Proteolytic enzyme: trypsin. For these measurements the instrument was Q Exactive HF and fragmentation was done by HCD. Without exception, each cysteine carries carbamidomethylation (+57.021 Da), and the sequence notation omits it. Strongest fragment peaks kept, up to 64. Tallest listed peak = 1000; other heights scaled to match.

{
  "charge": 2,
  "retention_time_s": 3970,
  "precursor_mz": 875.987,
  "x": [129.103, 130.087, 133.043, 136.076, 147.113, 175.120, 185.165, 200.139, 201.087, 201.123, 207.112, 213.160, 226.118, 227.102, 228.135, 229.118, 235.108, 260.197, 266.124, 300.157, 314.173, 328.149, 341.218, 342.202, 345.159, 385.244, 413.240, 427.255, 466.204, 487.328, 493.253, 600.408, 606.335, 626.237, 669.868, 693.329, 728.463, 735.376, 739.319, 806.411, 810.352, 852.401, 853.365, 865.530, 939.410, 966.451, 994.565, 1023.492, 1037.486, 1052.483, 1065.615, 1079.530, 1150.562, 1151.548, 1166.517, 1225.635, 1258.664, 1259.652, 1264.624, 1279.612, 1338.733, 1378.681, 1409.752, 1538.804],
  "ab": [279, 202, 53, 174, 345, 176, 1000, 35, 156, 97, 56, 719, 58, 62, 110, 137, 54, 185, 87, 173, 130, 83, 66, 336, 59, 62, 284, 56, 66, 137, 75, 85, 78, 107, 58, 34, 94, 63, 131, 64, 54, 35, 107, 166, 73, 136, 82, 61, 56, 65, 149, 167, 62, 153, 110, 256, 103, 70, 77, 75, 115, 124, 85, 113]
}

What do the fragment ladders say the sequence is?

The precursor m/z of 875.987 at charge 2+ translates to a neutral mass of 1749.959 Da.

For the y series, read from the C-terminus and start from water plus a proton (19.018):
y1 147.113: +128.095 = K
y2 260.197: +113.084 = L/I
y4 487.328: +227.131 = a gap (could be A + R, or L/I + N, or Q + V, in either order)
y5 600.408: +113.080 = L/I
y6 728.463: +128.055 = Q
y7 865.530: +137.067 = H
y8 994.565: +129.035 = E
y9 1065.615: +71.050 = A
y10 1225.635: +160.020 = C(+57.02)
y11 1338.733: +113.098 = L/I
y12 1409.752: +71.019 = A
y13 1538.804: +129.052 = E
Mass difference, last y ion to MH+: 212.16 = a gap (could be L/I + V, in either order)

From the N-terminus, the b series, with one proton (1.007) as its origin:
b2 213.160: +212.153 = a gap (could be L/I + V, in either order)
b3 342.202: +129.042 = E
b4 413.240: +71.038 = A
b? 1023.492: +610.252 = a gap (residues unknown)
b? 1151.548: +128.056 = Q
b? 1264.624: +113.076 = L/I
b? 1378.681: +114.057 = N
Step from the final b ion to the whole peptide (MH+ - H2O): 354.28 = a gap (residues unknown)

The complement of y 260.197 lies 113.10 from b 1378.681: L/I

From these steps alone: (212.153 Da)EALCAEHQLNLLK. Leu and Ile weigh the same, so both are written L.

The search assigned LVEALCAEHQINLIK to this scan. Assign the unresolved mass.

212.153 Da is LV, whose residues add up to 212.152.
Total: 1749.945 Da calculated, 1749.959 Da from the precursor.

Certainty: 99%
Ion assignments:
129.103 → y(1)-H2O
130.087 → y(1)-NH3
133.043 → immonium C(cam)
147.113 → y(1)
185.165 → a(2)
200.139 → internal IN-CO
201.087 → internal EA
201.123 → internal VE-CO
213.160 → b(2)
228.135 → internal IN
229.118 → internal VE
260.197 → y(2)
266.124 → internal HQ
300.157 → internal VEA
314.173 → internal EAL
341.218 → internal INL
342.202 → b(3)
345.159 → internal ALC
385.244 → a(4)
413.240 → b(4)
466.204 → internal AEHQ
487.328 → y(4)
493.253 → internal HQIN
600.408 → y(5)
669.868 → y(11)^2
728.463 → y(6)
865.530 → y(7)
994.565 → y(8)
1023.492 → b(9)
1065.615 → y(9)
1151.548 → b(10)
1225.635 → y(10)
1264.624 → b(11)
1338.733 → y(11)
1378.681 → b(12)
1409.752 → y(12)
1538.804 → y(13)